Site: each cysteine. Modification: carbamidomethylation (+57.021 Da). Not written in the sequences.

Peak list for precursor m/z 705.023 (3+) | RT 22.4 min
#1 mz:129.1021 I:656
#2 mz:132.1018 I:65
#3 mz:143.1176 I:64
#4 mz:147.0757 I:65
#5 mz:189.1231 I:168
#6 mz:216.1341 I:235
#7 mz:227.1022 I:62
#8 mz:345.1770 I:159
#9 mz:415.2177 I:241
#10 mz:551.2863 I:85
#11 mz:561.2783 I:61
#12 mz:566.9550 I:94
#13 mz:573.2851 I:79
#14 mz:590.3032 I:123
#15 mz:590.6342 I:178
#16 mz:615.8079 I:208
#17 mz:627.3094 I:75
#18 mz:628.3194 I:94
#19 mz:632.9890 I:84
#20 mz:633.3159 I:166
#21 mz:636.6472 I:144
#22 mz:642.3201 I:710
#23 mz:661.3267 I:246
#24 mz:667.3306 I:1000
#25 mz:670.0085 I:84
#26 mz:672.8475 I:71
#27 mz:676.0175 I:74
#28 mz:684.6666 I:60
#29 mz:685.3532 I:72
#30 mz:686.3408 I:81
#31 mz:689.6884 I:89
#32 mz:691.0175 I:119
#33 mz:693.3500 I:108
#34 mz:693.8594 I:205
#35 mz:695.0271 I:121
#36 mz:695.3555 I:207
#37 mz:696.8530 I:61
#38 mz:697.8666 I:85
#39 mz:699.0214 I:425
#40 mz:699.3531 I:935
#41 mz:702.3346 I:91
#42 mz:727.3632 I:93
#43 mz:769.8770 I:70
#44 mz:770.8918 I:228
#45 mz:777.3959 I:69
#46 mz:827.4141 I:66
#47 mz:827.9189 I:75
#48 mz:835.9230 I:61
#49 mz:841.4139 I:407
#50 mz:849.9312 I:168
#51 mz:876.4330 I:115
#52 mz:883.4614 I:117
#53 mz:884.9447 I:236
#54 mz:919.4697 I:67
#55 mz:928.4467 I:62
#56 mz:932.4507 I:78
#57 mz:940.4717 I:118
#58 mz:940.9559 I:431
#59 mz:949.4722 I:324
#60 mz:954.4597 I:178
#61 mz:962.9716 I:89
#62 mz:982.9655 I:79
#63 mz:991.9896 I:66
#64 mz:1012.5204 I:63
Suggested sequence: SKEVEERSRERPSQPEGL, probability 99%
PTMs: none
Molecular formula: C86H145N29O33
Monoisotopic mass: 2112.0560 Da
Intensity explained: 58%
Bonds covered: 12 of 17
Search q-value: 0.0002
Protein: Eukaryotic translation initiation factor 4 gamma 1 (EIF4G1, Q04637)
Protein positions: 1187-1204
Neutral mass: 2112.047 Da
Peak assignments:
132.1018 y1
189.1231 y2
216.1341 b2
227.1022 internal PE
345.1770 b3
415.2177 y4
551.2863 b9^2
573.2851 b5
590.3032 y15^3
590.6342 y15^3 iso1
615.8079 b10^2
628.3194 y11^2
633.3159 y16^3
676.0175 y17^3
685.3532 b11-NH3^2
693.8594 b11^2
697.8666 y12-NH3^2
699.0214 prec-H2O^3
699.3531 prec-NH3^3
702.3346 b6
727.3632 y7
770.8918 y13^2
777.3959 b13-NH3^2
841.4139 b7-NH3
849.9312 b14^2
876.4330 y15-NH3^2
883.4614 y8
884.9447 y15^2
928.4467 b8-NH3
940.4717 y16-H2O^2
940.9559 y16-NH3^2
949.4722 y16^2
954.4597 b16-NH3^2
962.9716 b16^2
982.9655 b17-NH3^2

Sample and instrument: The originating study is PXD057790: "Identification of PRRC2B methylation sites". Sample from Homo sapiens. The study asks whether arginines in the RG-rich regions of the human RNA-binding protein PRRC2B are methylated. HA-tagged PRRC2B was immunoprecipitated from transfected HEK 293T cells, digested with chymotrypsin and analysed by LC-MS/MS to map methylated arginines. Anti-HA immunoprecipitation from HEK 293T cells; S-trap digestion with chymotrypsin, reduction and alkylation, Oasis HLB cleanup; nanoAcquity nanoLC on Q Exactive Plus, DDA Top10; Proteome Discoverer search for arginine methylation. Recorded for this sample: strain: HEK 293T; extract: chymotrypsin digest. Digest: chymotrypsin. Frag. method: HCD.